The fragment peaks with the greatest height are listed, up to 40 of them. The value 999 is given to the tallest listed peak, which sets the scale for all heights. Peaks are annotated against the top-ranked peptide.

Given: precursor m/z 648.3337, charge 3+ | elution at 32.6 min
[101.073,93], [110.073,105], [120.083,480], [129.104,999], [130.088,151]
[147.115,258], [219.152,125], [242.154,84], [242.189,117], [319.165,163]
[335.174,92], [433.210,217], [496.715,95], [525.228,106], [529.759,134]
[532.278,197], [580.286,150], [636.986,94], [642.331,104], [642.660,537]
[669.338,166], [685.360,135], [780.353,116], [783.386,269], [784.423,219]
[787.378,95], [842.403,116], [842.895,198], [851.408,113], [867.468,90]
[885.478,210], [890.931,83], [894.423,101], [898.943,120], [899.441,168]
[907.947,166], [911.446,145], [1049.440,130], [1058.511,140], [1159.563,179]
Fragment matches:
147.115 → y1
319.165 → y3
433.210 → y4
532.278 → y5
669.338 → y6
335.174 → y6++
783.386 → y7
911.446 → y8
1058.511 → y9
529.759 → y9++
1159.563 → y10
580.286 → y10++
787.378 → y14++
851.408 → y15++
907.947 → y16++
242.189 → b2
685.360 → b6
784.423 → b7
885.478 → b8
898.943 → b16++
129.104 → y1-H2O
130.088 → y1-NH3
894.423 → y8-NH3
842.403 → y15-H2O++
842.895 → y15-NH3++
899.441 → y16-NH3++
867.468 → b8-H2O
642.331 → p-H2O+++
642.660 → p-NH3+++
242.154 → internal LQ
101.073 → Q immonium
110.073 → H immonium
120.083 → F immonium
First choice: KLQEEGVTFQNHVNGDK
Confidence: 99%
Theoretical neutral mass: 1941.9545 Da | Order not fixed by the main ion series: E4-G6, G15-D16

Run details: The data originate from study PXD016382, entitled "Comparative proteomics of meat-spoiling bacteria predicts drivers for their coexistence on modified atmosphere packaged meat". Conditions of this sample: material: bacterial cells; medium: meat simulation medium; time: exponential growth phase. Protease for the digest: trypsin. Spectra were recorded on Q Exactive HF-X using HCD fragmentation.